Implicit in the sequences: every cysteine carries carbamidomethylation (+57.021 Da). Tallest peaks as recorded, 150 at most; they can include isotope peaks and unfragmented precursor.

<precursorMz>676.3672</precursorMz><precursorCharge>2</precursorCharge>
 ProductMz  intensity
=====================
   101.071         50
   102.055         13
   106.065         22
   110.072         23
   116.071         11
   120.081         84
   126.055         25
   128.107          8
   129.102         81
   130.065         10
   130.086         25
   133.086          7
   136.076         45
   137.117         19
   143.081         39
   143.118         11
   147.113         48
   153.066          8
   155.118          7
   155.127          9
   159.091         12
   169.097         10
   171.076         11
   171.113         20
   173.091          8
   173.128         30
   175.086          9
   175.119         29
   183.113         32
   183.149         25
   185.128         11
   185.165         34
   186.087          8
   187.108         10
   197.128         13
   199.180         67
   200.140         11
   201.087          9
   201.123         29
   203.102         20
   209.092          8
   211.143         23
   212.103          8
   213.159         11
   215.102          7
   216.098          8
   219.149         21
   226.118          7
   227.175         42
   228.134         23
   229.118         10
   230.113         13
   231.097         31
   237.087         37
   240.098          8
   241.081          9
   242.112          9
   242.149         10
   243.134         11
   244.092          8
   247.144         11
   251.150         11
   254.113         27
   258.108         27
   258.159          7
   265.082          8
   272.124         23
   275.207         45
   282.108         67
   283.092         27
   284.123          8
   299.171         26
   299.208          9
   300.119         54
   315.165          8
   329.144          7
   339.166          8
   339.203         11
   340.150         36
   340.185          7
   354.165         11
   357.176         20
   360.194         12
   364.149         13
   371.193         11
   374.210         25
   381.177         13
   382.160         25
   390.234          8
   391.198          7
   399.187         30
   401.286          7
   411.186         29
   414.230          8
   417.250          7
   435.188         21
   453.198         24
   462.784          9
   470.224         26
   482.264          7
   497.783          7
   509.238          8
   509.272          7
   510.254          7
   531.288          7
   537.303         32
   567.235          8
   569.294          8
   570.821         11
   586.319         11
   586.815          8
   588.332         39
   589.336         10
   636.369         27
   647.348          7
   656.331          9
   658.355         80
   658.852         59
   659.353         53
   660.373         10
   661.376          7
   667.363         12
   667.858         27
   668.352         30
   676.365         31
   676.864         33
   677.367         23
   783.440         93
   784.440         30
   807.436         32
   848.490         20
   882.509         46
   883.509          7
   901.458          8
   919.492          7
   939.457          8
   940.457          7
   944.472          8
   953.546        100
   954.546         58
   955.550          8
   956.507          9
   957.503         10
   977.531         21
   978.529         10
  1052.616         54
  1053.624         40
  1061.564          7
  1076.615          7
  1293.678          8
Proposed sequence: [+42.0106]-QEVAVFVFDKK
Probability: 0.99
Chemical formula: C64H98N14O18
Theoretical neutral mass: 1350.7184 Da
Error: +1.1 ppm
Intensity explained: 43%
Taxon: Homo sapiens
Precursor neutral mass: 1350.720 Da
Peak identities: immonium Q (101.07); immonium E (102.06); immonium F (120.08); y1-H2O (129.10); y1-NH3 (130.09); a1 (143.08); y1 (147.11); b1 (171.08); a2 (272.12); y2 (275.21); b2-H2O (282.11); b2-NH3 (283.09); b2 (300.12); a3 (371.19); b3-H2O (381.18); b3-NH3 (382.16); y3 (390.23); int. FDK (391.20); b3 (399.19); int. VAVF (417.25); b4-NH3 (453.20); b4 (470.22); int. FVFD (509.24); y4 (537.30); b5 (569.29); y5 (636.37); precursor-H2O^2+ (667.36); precursor-NH3^2+ (667.86); precursor^2+ (676.37); precursor^2+ M+1 (676.86); precursor^2+ M+2 (677.37); y6 (783.44); y6 M+1 (784.44); y7 (882.51); y7 M+1 (883.51); y8 (953.55); y8 M+1 (954.55); y8 M+2 (955.55); y9 (1052.62); y9 M+1 (1053.62)

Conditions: Species sampled: Homo sapiens. Experimental condition: strain: A549; material: cells; treatment: TNF-alpha; extract: FLAG-TNF receptor complex pull-down, in-gel digestion; method: SILAC labelling; fraction: 3. Digestion was done with trypsin. The fragmentation method was HCD.